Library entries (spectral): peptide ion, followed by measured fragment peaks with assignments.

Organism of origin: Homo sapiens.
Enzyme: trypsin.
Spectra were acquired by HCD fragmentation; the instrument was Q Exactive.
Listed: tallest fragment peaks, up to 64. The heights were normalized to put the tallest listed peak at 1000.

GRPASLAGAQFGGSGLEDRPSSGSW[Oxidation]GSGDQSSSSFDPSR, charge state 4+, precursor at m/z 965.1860
101.071, Intensität 126 [imm(Q)]
120.081, Intensität 263 [imm(F)]
129.066, Intensität 58 [internal AG]
175.119, Intensität 85 [y1]
183.055, Intensität 109
197.103, Intensität 48 [b2-NH3]
200.103, Intensität 45 [internal AQ]
214.130, Intensität 49 [b2]
244.093, Intensität 28 [internal DQ]
257.124, Intensität 29 [internal GAQ]
341.191, Intensität 34 [y3-H2O]
342.175, Intensität 45 [y3-NH3]
355.701, Intensität 76 [b8++]
359.203, Intensität 1000 [y3]
377.223, Intensität 29
391.219, Intensität 126 [b9++]
455.248, Intensität 57 [b10++]
474.230, Intensität 86 [y4]
501.171, Intensität 48
528.782, Intensität 58 [b11++]
582.335, Intensität 58 [b6]
621.297, Intensität 77 [y5]
653.372, Intensität 126 [b7]
708.330, Intensität 114 [y6]
710.396, Intensität 188 [b8]
753.437, Intensität 77 [a9]
781.431, Intensität 192 [b9]
795.362, Intensität 166 [y7]
799.328, Intensität 131 [y15-H2O++]
881.494, Intensität 71 [a10]
882.386, Intensität 193 [y8]
909.490, Intensität 285 [b10]
914.458, Intensität 66 [b19++]
969.426, Intensität 225 [y9]
1028.570, Intensität 37 [a11]
1056.562, Intensität 45 [b11]
1078.537, Intensität 36
1080.460, Intensität 59 [y10-NH3]
1093.968, Intensität 34 [y21++]
1097.483, Intensität 98 [y10]
1099.516, Intensität 46
1108.040, Intensität 80
1113.039, Intensität 64 [b24-H2O++]
1113.551, Intensität 96
1122.045, Intensität 144 [b24++]
1130.552, Intensität 95
1131.053, Intensität 164
1147.541, Intensität 28
1212.511, Intensität 30 [y11]
1223.083, Intensität 51 [b25++]
1239.442, Intensität 41
1269.525, Intensität 48 [y12]
1301.071, Intensität 36
1356.570, Intensität 35 [y13]
1364.584, Intensität 39
1372.124, Intensität 30 [b29-H2O++]
1373.102, Intensität 65
1381.131, Intensität 54 [b29++]
1392.588, Intensität 47 [y28-H2O++]
1401.599, Intensität 70 [y28++]
1413.591, Intensität 65 [y14]
1466.142, Intensität 29
1467.098, Intensität 37
1475.136, Intensität 46 [y29++]
Match probability: 90%

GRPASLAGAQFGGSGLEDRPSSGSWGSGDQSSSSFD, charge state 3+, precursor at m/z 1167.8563
101.071, Intensität 115 [imm(Q)]
120.081, Intensität 1000 [imm(F)]
157.061, Intensität 91 [internal SS-H2O]
175.070, Intensität 89 [internal SS]
197.103, Intensität 208 [b2-NH3]
207.113, Intensität 423 [internal SF-CO]
214.130, Intensität 155 [b2]
235.107, Intensität 309 [internal SF]
244.093, Intensität 232 [internal DQ]
281.113, Intensität 572 [y2]
304.129, Intensität 126
331.124, Intensität 106 [internal DQS]
350.134, Intensität 78 [y3-H2O]
368.146, Intensität 100 [y3]
391.218, Intensität 103 [b9++]
460.179, Intensität 82
479.407, Intensität 85
582.331, Intensität 84 [b6]
629.240, Intensität 87 [y6]
653.374, Intensität 196 [b7]
710.393, Intensität 106 [b8]
753.431, Intensität 85
781.428, Intensität 190 [b9]
900.955, Intensität 85
909.491, Intensität 300 [b10]
914.457, Intensität 532 [b19++]
1006.498, Intensität 118 [b21++]
1028.566, Intensität 103 [a11]
1050.014, Intensität 102 [b22++]
1056.566, Intensität 135 [b11]
1073.404, Intensität 113 [y11]
1078.531, Intensität 139 [b23++]
1079.519, Intensität 78
1108.054, Intensität 128
1113.026, Intensität 119 [b24-H2O++]
1113.556, Intensität 197
1122.044, Intensität 353 [b24++]
1170.592, Intensität 104 [b13]
1201.089, Intensität 496
1215.086, Intensität 595 [b25++]
1243.606, Intensität 304 [b26++]
1257.638, Intensität 87 [b14]
1273.096, Intensität 81
1273.618, Intensität 120
1278.092, Intensität 81 [b27-H2O++]
1278.605, Intensität 153 [b27-NH3++]
1287.128, Intensität 243 [b27++]
1315.639, Intensität 158 [b28++]
1316.115, Intensität 154
1373.138, Intensität 529 [b29++]
1437.164, Intensität 217 [b30++]
1467.186, Intensität 93
1471.652, Intensität 103 [b31-H2O++]
1472.190, Intensität 103 [b31-NH3++]
1480.658, Intensität 85 [b31++]
1481.187, Intensität 166
1482.157, Intensität 94
1511.182, Intensität 82
1515.670, Intensität 82 [b32-NH3++]
1525.157, Intensität 101
1553.685, Intensität 80
1602.707, Intensität 80 [b34-NH3++]
1611.705, Intensität 81
1671.800, Intensität 156 [b18]
Match probability: 99%

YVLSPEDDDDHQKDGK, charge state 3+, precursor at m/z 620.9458
101.071, Intensität 55 [imm(Q)]
102.055, Intensität 41 [imm(E)]
110.072, Intensität 63 [imm(H)]
119.863, Intensität 33
119.894, Intensität 47
119.924, Intensität 44
129.102, Intensität 244 [y1-H2O]
130.086, Intensität 39 [y1-NH3]
136.076, Intensität 1000 [imm(Y)]
145.097, Intensität 31
147.112, Intensität 62 [y1]
157.097, Intensität 48 [internal SP-CO]
169.097, Intensität 33
173.128, Intensität 65 [internal LS-CO]
185.092, Intensität 66 [internal SP]
186.123, Intensität 32 [y2-H2O]
199.107, Intensität 100 [internal PE-CO]
201.123, Intensität 76 [internal LS]
204.134, Intensität 201 [y2]
227.102, Intensität 61 [internal PE]
235.144, Intensität 942 [a2]
262.150, Intensität 40
263.139, Intensität 314 [b2]
319.159, Intensität 86 [y3]
342.128, Intensität 63 [internal PED]
376.221, Intensität 43 [b3]
423.228, Intensität 35
447.253, Intensität 68 [y4]
457.157, Intensität 39 [internal PEDD]
466.862, Intensität 34
467.198, Intensität 53
479.529, Intensität 48
479.604, Intensität 67
479.701, Intensität 31
479.762, Intensität 33
558.292, Intensität 34 [y5-NH3]
572.185, Intensität 34 [internal PEDDD]
575.307, Intensität 45 [y5]
586.747, Intensität 44 [y10++]
642.255, Intensität 54 [y11-H2O++]
651.271, Intensität 32 [y11++]
651.767, Intensität 43 [y11++ isotope]
679.256, Intensität 34
687.204, Intensität 62 [internal PEDDDD]
690.786, Intensität 160 [y12-H2O++]
699.791, Intensität 667 [y12++]
712.381, Intensität 101 [y6]
733.357, Intensität 31
734.299, Intensität 68 [y13-H2O++]
743.308, Intensität 190 [y13++]
791.353, Intensität 33 [y14-NH3++]
799.843, Intensität 86 [y14++]
824.268, Intensität 33
827.396, Intensität 54 [y7]
845.446, Intensität 41
942.426, Intensität 50 [y8]
953.327, Intensität 32
1013.530, Intensität 76
1057.446, Intensität 68 [y9]
1172.489, Intensität 89 [y10]
1173.469, Intensität 52
1195.443, Intensität 43
1301.515, Intensität 58 [y11]
1398.567, Intensität 46 [y12]
Match probability: 99%